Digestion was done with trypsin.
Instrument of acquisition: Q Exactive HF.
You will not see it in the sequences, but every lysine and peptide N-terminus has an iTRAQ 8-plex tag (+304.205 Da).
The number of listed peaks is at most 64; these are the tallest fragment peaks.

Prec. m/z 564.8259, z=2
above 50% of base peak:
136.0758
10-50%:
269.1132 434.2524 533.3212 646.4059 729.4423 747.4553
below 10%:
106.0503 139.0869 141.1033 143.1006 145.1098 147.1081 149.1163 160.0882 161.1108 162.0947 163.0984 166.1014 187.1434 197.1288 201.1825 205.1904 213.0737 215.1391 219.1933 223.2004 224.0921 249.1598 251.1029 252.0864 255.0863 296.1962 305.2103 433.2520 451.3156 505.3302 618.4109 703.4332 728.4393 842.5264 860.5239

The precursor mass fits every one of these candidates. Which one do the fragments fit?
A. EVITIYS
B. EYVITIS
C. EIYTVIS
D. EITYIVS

Answer A: EVITIYS. Compare the matched b and y ions: 7 for A, 2 for B, 2 for C and 2 for D.

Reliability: very high
Fragment assignments:
| m/z | ion |
|---|---|
| 106.05 | y1 |
| 269.11 | y2 |
| 434.25 | b1 |
| 533.32 | b2 |
| 646.41 | b3 |
| 747.46 | b4 |
| 860.52 | b5 |
| 251.10 | y2-18 |
| 729.44 | b4-18 |
| 842.53 | b5-18 |
| 505.33 | a2 |
| 618.41 | a3 |
| 187.14 | internal IT-28 |
| 197.13 | internal IT-18 |
| 215.14 | internal IT |
| 136.08 | immonium Y |
| 305.21 | whole tag |